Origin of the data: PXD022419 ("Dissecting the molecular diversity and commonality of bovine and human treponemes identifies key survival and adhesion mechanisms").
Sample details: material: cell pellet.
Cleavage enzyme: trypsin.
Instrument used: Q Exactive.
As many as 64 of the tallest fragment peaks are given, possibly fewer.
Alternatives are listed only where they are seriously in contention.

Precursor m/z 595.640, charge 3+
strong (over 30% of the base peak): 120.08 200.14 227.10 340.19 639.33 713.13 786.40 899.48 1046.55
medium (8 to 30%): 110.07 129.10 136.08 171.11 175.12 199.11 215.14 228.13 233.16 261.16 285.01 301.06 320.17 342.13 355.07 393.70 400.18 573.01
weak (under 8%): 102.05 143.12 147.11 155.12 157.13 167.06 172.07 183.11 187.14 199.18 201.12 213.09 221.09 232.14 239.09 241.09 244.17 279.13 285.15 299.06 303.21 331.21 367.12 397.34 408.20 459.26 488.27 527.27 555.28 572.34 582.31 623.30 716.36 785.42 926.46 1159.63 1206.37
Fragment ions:
mz,ion
175.12,y1
232.14,y2
331.21,y3
582.31,y6
639.33,y7
320.17,y7++
786.40,y8
393.70,y8++
899.48,y9
1046.55,y10
1159.63,y11
171.11,b2
285.15,b3
400.18,b4
143.12,a2
172.07,int. GN
199.11,int. PE-CO
213.09,int. DP
227.10,int. PE
233.16,int. LF-CO
261.16,int. LF
340.19,int. PEL
342.13,int. DPE
102.05,imm. E
110.07,imm. H
120.08,imm. F
Rank 1: IGNDPELFIFGGGHVGR
Match confidence: 0.99
Also possible: none found
PTMs: none | Elemental formula: C81H121N23O23 | Calculated mass: 1783.9006 Da | Intensity explained: 65% | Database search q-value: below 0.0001 | Protein: Xanthine dehydrogenase accessory protein XdhC (HMPREF9195_01585, A0AA87NQC5) | Residues: 99-115 | Order not shown by the fragments: I1-G2, P5-E6, G12-H14